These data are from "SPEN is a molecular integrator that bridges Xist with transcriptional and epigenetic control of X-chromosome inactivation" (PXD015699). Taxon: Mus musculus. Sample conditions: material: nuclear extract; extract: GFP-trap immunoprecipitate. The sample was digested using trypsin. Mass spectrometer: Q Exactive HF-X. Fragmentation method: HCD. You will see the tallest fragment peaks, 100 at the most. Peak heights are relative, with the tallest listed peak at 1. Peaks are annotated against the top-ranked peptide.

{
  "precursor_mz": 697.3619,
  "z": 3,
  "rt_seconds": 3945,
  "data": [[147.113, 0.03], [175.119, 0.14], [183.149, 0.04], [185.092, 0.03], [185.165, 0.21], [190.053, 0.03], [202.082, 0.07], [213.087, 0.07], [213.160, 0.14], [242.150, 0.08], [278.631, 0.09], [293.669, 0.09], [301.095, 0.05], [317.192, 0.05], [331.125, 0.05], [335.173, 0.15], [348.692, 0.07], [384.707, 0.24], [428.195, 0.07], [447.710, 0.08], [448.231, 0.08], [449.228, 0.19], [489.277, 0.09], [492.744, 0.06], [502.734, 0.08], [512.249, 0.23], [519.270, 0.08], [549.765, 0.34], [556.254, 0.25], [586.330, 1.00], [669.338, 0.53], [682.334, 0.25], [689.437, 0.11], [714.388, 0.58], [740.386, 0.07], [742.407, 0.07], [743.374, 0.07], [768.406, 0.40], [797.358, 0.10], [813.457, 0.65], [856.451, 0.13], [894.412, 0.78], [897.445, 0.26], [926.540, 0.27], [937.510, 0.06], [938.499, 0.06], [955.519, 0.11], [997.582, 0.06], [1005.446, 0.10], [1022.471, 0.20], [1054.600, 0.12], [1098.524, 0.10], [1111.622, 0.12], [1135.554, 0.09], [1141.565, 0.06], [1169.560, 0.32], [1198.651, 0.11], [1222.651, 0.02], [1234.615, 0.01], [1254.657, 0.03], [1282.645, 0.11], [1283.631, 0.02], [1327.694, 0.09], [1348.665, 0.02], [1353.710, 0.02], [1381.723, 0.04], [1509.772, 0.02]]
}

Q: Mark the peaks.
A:
  175.119 y1
  185.165 a2
  213.160 b2
  317.192 y3
  447.710 y8++
  448.231 y4
  502.734 y9-H2O++
  519.270 y5
  682.334 y6
  742.407 b8
  797.358 y7
  856.451 b9
  894.412 y8
  937.510 b10-H2O
  938.499 b10-NH3
  955.519 b10
  1005.446 y9-NH3
  1022.471 y9
  1135.554 y10
  1234.615 y11
  1348.665 y12

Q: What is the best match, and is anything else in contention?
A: VLTGTGNVNVIQPDYAMAAR
Probability correct: 0.99
Alternatives: n/a

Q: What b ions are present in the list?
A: b2, b8, b9 and b10.

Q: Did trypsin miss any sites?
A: The peptide contains none.

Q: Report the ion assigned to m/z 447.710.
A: For m/z 447.710, the assignment is y8++: the last 8 residues (PDYAMAAR), charge 2+.